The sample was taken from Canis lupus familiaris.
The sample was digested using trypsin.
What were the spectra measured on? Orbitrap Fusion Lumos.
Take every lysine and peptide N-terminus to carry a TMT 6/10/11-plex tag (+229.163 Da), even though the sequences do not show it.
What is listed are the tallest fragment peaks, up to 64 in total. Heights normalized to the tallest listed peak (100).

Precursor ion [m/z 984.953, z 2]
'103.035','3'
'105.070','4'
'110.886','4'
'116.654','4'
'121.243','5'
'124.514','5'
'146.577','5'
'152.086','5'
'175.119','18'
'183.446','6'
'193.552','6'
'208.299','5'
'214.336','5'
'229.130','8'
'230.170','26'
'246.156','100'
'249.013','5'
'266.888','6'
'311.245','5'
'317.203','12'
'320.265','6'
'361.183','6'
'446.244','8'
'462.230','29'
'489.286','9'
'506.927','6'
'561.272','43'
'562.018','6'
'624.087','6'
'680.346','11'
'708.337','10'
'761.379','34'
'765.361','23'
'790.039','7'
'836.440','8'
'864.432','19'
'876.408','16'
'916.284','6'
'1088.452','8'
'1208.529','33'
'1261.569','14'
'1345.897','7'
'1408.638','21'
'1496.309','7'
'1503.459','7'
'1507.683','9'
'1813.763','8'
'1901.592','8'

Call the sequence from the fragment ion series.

Taking the precursor at m/z 984.953 with its charge of 2+, we get a neutral mass of 1967.891 Da.

y-ion series, C-terminus onward, starting at 19.018 (water plus a proton):
y1 175.119: +156.101 = R
y2 246.156: +71.037 = A
y3 361.183: +115.027 = D
y4 462.230: +101.047 = T
y? 761.379: +299.149 = possibly L/I + W (order not shown)
y? 876.408: +115.029 = D
y? 1261.569: +385.161 = a stretch of undetermined residues
y? 1408.638: +147.069 = F
From the end of the y ladder to the whole peptide (MH+): 560.26 = a stretch of undetermined residues

With a proton (1.007) as the starting point, the b ladder from the N-terminus reads:
b1 317.203: +316.196 = S with the terminal +229.16
b2 446.244: +129.041 = E
b3 561.272: +115.028 = D
b4 708.337: +147.065 = F
b5 765.361: +57.024 = G
b6 864.432: +99.071 = V
b? 1208.529: +344.097 = a stretch of undetermined residues
b? 1507.683: +299.154 = possibly L/I + W (order not shown)

Given the precursor mass, the b ion at 864.432 and the y ion at 876.408 break bonds that are 229.07 apart: possibly D + N (order not shown)

So far the sequence reads SEDFGV<gap 229.07>D<gap 299.154>TDAR, with masses in place of the unread parts.

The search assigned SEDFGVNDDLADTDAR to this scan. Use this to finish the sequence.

The gap of 229.07 is ND, calculated 229.070.
The gap of 299.154 is LAD, calculated 299.148.
The peptide's calculated mass is 1967.891 Da.

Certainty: 0.99
Annotation: 175.12 y1; 229.13 y2-NH3; 230.17 intact tag; 246.16 y2; 317.20 b1; 361.18 y3; 446.24 b2; 462.23 y4; 561.27 b3; 680.35 a4; 708.34 b4; 761.38 y7; 765.36 b5; 836.44 a6; 864.43 b6; 876.41 y8; 1088.45 y10-NH3; 1208.53 b9; 1261.57 y12; 1408.64 y13; 1507.68 b12